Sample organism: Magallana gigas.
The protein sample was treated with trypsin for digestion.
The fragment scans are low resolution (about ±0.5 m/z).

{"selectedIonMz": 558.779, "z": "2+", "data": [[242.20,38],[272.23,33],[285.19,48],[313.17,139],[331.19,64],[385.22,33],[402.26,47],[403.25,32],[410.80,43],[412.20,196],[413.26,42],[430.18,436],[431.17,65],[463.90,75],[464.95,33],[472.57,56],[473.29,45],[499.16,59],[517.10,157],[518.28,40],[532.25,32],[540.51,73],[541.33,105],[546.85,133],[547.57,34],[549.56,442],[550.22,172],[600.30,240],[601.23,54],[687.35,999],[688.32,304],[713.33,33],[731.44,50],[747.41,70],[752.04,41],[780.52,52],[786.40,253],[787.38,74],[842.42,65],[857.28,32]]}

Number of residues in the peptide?
11 residues in total.

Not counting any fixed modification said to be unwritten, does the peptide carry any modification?
None to report.

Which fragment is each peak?
y6 687.35
precursor-H2O++ 549.56
b5 430.18
y6 M+1 688.32
y7 786.40
y5 600.30
b5-H2O 412.20
b6 517.10
b4-H2O 313.17
y7 M+1 787.38
b5 M+1 431.17
b4 331.19
b6-H2O 499.16
y5 M+1 601.23
b5-H2O M+1 413.26
b6 M+1 518.28
b9 857.28

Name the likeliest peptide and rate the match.
GDSAVSPDQLK [0.99]

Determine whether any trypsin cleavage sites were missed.
None.

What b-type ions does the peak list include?
b4, b5, b6 and b9.

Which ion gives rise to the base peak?
The signal at m/z 687.35 corresponds to y6, namely the last 6 residues (SPDQLK), charge 1+.

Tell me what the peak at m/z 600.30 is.
For m/z 600.30, the assignment is y5: the last 5 residues (PDQLK), charge 1+.